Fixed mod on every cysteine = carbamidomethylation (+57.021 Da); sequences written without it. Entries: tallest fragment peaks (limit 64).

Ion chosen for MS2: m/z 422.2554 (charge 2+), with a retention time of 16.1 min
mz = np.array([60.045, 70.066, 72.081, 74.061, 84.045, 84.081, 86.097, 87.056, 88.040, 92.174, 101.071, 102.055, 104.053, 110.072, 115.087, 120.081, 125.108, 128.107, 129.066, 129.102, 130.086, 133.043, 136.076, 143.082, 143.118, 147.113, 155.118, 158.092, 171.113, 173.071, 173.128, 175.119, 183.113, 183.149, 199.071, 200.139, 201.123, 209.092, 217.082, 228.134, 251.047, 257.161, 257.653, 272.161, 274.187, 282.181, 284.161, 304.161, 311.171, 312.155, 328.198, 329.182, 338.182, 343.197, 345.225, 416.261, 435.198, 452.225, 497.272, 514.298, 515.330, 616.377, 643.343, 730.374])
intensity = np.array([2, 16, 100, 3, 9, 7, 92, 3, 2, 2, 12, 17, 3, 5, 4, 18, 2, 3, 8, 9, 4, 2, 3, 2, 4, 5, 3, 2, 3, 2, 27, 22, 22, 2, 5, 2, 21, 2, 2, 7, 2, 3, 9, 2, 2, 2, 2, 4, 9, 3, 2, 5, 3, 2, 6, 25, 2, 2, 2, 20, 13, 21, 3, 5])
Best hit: GAVTVAAVR (prob. 0.99)
Mods: none
Calculated mass: 842.4974 Da
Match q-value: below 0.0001
Precursor neutral mass: 842.496 Da
Fragment annotation: [(72.081, "Imm-V"), (74.061, "Imm-T"), (101.071, "a2"), (129.066, "b2"), (158.092, "y1-NH3"), (175.119, "y1"), (200.139, "a3"), (228.134, "b3"), (257.161, "y2-NH3"), (272.161, "internal AVT"), (274.187, "y2"), (311.171, "b4-H2O"), (328.198, "y3-NH3"), (329.182, "b4"), (343.197, "internal TVAA"), (345.225, "y3"), (416.261, "y4"), (515.330, "y5"), (616.377, "y6")]

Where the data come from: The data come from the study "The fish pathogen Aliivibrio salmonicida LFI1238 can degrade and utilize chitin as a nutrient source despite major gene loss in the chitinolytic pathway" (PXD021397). Sampled organism(s): Aliivibrio salmonicida LFI1238. The sample: strain: LFI1238; medium: minimal medium with 1% beta-chitin as sole carbon source; time: mid-exponential phase. Cleaved with trypsin. Spectra were acquired by HCD fragmentation; the instrument was Q Exactive.